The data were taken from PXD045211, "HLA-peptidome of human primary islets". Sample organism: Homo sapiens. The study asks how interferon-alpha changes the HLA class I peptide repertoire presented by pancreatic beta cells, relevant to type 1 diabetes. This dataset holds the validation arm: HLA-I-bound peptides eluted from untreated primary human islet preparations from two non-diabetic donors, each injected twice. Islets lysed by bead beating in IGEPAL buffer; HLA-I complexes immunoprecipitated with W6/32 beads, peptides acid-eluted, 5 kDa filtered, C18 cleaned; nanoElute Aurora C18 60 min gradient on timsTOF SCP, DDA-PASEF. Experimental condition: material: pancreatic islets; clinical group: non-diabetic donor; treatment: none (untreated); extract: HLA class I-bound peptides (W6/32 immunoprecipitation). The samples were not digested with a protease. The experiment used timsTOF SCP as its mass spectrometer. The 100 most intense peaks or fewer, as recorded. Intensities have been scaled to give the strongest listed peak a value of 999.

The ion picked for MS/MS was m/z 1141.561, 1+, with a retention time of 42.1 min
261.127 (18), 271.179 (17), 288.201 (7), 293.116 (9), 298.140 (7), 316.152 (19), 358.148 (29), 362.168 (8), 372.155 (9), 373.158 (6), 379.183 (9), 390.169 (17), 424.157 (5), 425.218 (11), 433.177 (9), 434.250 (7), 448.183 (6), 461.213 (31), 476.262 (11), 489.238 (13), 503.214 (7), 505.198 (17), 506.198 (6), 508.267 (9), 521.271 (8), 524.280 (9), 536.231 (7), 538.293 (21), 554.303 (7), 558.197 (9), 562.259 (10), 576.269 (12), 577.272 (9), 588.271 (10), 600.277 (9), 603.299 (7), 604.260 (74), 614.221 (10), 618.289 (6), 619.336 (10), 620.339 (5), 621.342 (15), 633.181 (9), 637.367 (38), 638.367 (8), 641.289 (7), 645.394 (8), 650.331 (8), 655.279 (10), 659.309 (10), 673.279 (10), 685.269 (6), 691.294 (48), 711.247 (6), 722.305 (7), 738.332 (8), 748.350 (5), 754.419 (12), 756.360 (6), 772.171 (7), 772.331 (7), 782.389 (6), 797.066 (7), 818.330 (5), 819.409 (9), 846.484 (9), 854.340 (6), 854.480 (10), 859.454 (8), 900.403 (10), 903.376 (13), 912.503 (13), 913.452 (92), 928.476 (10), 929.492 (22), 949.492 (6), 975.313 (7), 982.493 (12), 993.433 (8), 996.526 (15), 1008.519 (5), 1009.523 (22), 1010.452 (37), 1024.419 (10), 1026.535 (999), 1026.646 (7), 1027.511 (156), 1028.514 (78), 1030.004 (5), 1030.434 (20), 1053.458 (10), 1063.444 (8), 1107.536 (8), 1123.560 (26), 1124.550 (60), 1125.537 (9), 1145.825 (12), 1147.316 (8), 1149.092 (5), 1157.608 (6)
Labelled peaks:
261.127,PY internal
288.201,y2
293.116,YE internal
298.140,EVS-H2O internal
316.152,EVS internal
372.155,PYE-H2O internal
390.169,PYE internal
489.238,PYEV internal
505.198,b4
506.198,b4+i
521.271,y4-NH3
538.293,y4
576.269,a5
577.272,a5+i
604.260,b5
619.336,y5-H2O
620.339,y5-H2O+i
637.367,y5
638.367,y5+i
673.279,b6-H2O
691.294,b6
854.340,b7
929.492,y7
993.433,b8-NH3
1008.519,y8-H2O
1009.523,y8-NH3
1010.452,b8
1026.535,y8
1123.560,p-H2O
1124.550,p-NH3
1125.537,p-NH3+i
Possible peptides:
#1 DPYEVSYRI 99%
Mods: none
Calculated monoisotopic mass: 1140.5451 Da
Share of listed intensity explained: 62%
Cleavages seen: 7 of 8